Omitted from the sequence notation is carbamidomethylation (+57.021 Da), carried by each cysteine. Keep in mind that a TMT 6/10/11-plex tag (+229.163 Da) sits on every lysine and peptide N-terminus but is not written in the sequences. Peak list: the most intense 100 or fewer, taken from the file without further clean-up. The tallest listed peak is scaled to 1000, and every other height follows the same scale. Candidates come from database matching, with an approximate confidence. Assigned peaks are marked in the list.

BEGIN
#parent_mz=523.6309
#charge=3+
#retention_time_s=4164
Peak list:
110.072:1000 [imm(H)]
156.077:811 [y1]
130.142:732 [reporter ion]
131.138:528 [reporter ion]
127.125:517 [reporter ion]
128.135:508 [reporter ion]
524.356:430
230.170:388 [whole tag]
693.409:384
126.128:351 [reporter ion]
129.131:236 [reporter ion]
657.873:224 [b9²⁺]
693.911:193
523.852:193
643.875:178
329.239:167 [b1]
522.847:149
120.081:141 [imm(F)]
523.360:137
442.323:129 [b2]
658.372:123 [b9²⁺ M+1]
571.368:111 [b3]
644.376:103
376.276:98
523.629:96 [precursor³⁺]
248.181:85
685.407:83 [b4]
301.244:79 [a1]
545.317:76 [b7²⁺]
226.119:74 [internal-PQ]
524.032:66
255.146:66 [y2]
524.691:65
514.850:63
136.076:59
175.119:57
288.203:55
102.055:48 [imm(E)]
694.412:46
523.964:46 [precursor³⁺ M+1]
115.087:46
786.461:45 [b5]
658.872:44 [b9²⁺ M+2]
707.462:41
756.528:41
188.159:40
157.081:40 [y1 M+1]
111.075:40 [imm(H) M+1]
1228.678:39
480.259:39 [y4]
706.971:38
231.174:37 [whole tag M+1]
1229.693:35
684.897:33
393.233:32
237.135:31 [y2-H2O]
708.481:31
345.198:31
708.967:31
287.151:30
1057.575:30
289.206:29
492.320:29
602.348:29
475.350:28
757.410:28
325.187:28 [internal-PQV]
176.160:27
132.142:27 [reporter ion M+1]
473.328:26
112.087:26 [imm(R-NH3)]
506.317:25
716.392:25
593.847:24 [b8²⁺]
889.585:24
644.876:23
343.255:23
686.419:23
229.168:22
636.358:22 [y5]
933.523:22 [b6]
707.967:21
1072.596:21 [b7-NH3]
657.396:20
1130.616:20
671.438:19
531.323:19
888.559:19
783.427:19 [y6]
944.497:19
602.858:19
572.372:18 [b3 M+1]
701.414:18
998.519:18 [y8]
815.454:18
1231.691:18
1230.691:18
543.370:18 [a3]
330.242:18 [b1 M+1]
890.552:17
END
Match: VLENTFRPQVH
Assignment confidence: high
Next best: none
Calculated monoisotopic mass: 1567.8674 Da
Matched intensity: 67%
Cleavages seen: 10 of 10
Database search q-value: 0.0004
Measured neutral mass: 1567.871 Da
Peptide ends: one end was not made by the enzyme
Order not shown by the fragments: none

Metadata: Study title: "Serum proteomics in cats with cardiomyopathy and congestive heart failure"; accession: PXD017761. The sample was prepared from Felis catus. Recorded for this sample: material: serum. The enzyme used for digestion was trypsin. The measurements were made on Q Exactive.